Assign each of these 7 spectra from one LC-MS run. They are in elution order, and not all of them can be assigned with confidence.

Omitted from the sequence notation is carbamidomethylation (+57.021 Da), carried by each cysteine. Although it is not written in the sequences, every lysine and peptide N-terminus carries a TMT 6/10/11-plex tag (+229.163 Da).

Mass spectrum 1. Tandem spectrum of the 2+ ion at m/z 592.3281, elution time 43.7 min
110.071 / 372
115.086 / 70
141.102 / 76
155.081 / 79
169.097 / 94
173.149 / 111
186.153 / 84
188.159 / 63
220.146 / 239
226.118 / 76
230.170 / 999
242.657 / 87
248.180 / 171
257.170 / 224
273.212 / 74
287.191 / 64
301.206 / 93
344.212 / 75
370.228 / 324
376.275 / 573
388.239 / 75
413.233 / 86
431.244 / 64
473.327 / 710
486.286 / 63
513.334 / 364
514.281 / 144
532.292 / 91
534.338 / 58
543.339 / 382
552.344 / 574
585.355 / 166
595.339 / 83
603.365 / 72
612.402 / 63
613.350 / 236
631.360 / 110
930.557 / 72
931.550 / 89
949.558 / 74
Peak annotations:
- 376.275: y1
- 473.327: y2
- 287.191: b1
- 344.212: b2
- 431.244: b3
- 413.233: b3-18
- 514.281: b4-98
- 613.350: b5-98
- 543.339: precursor-98(2+)
- 230.170: intact tag
Call: GGST(+79.97)VPK, good, 85%; else GGS(+79.97)TVPK, speculative, 15%
PTMs: phosphorylation on T4; Theoretical neutral mass: 1182.6415 Da; Source protein: Zinc transporter SLC39A7 (SLC39A7, Q92504)

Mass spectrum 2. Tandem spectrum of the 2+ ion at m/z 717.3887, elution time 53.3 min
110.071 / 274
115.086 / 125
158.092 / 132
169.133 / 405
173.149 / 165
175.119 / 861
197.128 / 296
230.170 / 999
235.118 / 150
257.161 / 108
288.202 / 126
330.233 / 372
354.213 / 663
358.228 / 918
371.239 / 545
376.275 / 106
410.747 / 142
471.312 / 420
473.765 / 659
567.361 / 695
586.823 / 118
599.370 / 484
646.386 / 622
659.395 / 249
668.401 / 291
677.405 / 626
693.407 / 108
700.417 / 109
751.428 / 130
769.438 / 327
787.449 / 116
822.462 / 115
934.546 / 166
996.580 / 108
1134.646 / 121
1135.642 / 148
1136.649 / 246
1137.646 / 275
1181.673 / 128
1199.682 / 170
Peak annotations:
- 175.119: y1
- 371.239: y3
- 567.361: y5
- 358.228: b1
- 471.312: b2
- 599.370: b3
- 700.417: b4
- 158.092: y1-17
- 257.161: y2-17
- 354.213: y3-17
- 769.438: b5-98
- 330.233: a1
- 668.401: precursor-98(2+)
- 169.133: int PV-28
- 197.128: int PV
- 230.170: intact tag
Call: QIQTS(+79.97)PVPVR, firm, 99%
PTMs: phosphorylation on S5; Theoretical neutral mass: 1432.7642 Da; Source protein: Serine/threonine-protein kinase LATS2 (LATS2, Q9NRM7)

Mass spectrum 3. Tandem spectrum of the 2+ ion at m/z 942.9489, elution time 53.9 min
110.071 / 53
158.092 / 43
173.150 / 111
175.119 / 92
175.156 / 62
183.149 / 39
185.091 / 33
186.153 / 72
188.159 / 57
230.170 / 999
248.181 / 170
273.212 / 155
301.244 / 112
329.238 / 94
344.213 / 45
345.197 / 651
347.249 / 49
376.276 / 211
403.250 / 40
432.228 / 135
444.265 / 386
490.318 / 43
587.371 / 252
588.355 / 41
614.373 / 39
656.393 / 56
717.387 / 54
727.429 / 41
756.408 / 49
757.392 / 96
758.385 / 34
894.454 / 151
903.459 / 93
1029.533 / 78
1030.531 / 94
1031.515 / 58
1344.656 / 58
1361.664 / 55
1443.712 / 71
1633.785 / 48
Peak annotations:
- 376.276: y1
- 490.318: y2
- 587.371: y3
- 344.213: b1
- 756.408: b5
- 656.393: y4-98
- 727.429: y5-98
- 1031.515: y8-98
- 1443.712: y12-98
- 403.250: a2
- 230.170: intact tag
Call: NSPLDCGSAS(+79.97)PNK, firm, 98%
PTMs: phosphorylation on S10; Theoretical neutral mass: 1883.8854 Da; Source protein: Ankyrin repeat domain-containing protein 17 (ANKRD17, O75179)

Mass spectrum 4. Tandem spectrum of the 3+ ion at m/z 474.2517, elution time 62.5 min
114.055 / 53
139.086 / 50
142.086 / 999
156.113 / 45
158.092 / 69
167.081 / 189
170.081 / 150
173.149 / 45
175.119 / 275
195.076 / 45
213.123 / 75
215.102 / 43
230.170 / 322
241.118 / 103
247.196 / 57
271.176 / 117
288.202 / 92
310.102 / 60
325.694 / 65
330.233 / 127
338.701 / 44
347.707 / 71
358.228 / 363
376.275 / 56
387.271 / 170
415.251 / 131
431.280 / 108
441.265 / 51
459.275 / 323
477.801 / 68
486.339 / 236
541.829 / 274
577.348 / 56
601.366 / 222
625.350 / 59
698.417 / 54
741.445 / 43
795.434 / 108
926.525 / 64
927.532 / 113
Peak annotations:
- 175.119: y1
- 288.202: y2
- 387.271: y3
- 486.339: y4
- 601.366: y5
- 698.417: y6
- 358.228: b1
- 459.275: b2
- 158.092: y1-17
- 271.176: y2-17
- 441.265: b2-18
- 625.350: b4-98
- 330.233: a1
- 431.280: a2
- 215.102: int DV
- 230.170: intact tag
Call: QTPS(+79.97)PDVVLR, firm, 98%
PTMs: phosphorylation on S4; Theoretical neutral mass: 1419.7326 Da; Source protein: LIM and calponin homology domains-containing protein 1 (LIMCH1, Q9UPQ0)

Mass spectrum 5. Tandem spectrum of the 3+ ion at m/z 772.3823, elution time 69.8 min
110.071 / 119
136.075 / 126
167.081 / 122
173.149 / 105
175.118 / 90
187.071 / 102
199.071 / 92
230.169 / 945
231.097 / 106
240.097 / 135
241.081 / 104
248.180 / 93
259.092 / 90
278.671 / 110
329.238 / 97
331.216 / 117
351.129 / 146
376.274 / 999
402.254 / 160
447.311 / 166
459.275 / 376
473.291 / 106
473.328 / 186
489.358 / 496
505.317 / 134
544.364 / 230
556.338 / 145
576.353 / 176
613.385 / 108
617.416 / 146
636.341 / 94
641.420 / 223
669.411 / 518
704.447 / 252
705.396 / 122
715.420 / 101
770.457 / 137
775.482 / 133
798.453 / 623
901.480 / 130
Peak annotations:
- 376.274: y1
- 489.358: y2
- 617.416: y3
- 704.447: y4
- 775.482: y5
- 331.216: b1
- 402.254: b2
- 459.275: b3
- 669.411: b5
- 798.453: b6
- 641.420: a5
- 770.457: a6
- 231.097: int ET
- 241.081: int EE-18
- 259.092: int EE
- 230.169: intact tag
Call: TAGPLESS(+79.97)ETEEASQLK, tentative, 45%; else TAGPLES(+79.97)SETEEASQLK, speculative, 30%; else TAGPLESSET(+79.97)EEASQLK, speculative, 25%
Source protein: Ribosome-binding protein 1 (RRBP1, Q9P2E9)

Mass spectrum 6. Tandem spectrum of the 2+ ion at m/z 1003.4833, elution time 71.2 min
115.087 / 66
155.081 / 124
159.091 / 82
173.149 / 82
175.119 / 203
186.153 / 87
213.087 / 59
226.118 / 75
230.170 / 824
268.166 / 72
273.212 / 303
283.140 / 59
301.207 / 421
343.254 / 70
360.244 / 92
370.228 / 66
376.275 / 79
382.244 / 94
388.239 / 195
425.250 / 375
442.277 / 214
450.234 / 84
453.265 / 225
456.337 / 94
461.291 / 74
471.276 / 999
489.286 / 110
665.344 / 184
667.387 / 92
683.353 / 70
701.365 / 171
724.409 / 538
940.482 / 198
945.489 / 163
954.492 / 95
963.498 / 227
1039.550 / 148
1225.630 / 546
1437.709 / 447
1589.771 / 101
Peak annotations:
- 175.119: y1
- 442.277: y4
- 667.387: y6
- 724.409: y7
- 940.482: y9
- 1039.550: y10
- 1225.630: y11
- 1437.709: y13
- 301.207: b1
- 388.239: b2
- 425.250: y4-17
- 370.228: b2-18
- 471.276: b3-98
- 683.353: b5-98
- 273.212: a1
- 360.244: a2
- 954.492: precursor-98(2+)
- 155.081: int GP
- 213.087: int PD
- 226.118: int PQ
- 268.166: int PGL
- 283.140: int GPQ
- 159.091: immonium W
- 230.170: intact tag
Call: AST(+79.97)PDWVSEGPQPGLR, firm, 98%
PTMs: phosphorylation on T3; Theoretical neutral mass: 2004.9509 Da; Source protein: Mitotic interactor and substrate of PLK1 (MISP, Q8IVT2)

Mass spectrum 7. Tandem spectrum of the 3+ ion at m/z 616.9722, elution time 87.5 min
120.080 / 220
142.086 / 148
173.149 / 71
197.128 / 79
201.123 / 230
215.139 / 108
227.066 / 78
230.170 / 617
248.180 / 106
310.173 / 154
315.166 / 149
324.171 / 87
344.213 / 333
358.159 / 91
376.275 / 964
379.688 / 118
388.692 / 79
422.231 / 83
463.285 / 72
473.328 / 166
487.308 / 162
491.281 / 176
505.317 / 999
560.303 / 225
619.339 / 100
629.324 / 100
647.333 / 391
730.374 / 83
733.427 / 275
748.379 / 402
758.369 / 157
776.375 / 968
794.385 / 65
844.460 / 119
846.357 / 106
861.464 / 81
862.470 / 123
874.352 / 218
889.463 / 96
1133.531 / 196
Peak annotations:
- 376.275: y1
- 505.317: y2
- 733.427: y4
- 862.470: y5
- 344.213: b1
- 491.281: b2
- 874.352: b5
- 487.308: y2-18
- 844.460: y5-18
- 560.303: b3-98
- 647.333: b4-98
- 776.375: b5-98
- 889.463: b6-98
- 1133.531: b8-98
- 463.285: a2
- 846.357: a5
- 358.159: int IED
- 120.080: immonium F
- 230.170: intact tag
Call: NFS(+79.97)SEIEDLEK, good, 85%; else NFSS(+79.97)EIEDLEK, speculative, 15%
PTMs: phosphorylation on S3; Theoretical neutral mass: 1847.8960 Da; Source protein: Mesoderm induction early response protein 3 (MIER3, Q7Z3K6)

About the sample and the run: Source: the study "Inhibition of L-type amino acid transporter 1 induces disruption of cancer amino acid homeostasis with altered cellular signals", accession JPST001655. The sample was sourced from Homo sapiens. Phosphoproteomics of three human biliary tract cancer cell lines treated briefly with the LAT1 inhibitor JPH203 versus untreated controls. Cells were treated for 15 or 30 minutes to find immediate phosphorylation signaling changes. Experimental condition: material: biliary tract cancer cells; strain: KKU-100; time: 15 min; extract: Fe(III)-IMAC phosphopeptide enrichment. Enzyme used for proteolysis: trypsin. The experiment used Q Exactive as its mass spectrometer.